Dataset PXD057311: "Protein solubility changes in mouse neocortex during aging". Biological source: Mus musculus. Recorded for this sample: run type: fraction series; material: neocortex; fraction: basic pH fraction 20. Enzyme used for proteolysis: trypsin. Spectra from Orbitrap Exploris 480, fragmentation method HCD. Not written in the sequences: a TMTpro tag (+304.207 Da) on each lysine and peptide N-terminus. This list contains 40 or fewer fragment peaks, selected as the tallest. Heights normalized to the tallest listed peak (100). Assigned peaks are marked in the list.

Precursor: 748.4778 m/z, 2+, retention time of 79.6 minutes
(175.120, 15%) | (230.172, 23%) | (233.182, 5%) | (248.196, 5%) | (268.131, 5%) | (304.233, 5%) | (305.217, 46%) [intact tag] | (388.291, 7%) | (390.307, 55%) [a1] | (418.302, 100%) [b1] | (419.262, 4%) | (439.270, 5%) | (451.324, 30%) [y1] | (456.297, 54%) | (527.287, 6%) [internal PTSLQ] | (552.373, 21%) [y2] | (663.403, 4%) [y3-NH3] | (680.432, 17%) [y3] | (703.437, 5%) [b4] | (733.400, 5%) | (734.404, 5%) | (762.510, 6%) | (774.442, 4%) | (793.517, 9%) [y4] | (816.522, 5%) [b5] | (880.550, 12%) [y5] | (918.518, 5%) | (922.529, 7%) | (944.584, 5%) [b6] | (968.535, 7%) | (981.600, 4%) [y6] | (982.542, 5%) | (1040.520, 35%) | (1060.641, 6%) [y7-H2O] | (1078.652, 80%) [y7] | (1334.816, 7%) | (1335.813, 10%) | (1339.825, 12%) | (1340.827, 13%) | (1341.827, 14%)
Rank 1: IPTSLQTK
Est. probability: 99%
Mods: only the fixed ones; Formula: C55[13C]14H120N12[15N]4O19; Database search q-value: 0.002; Taxon: Mus musculus; Precursor neutral mass: 1494.941 Da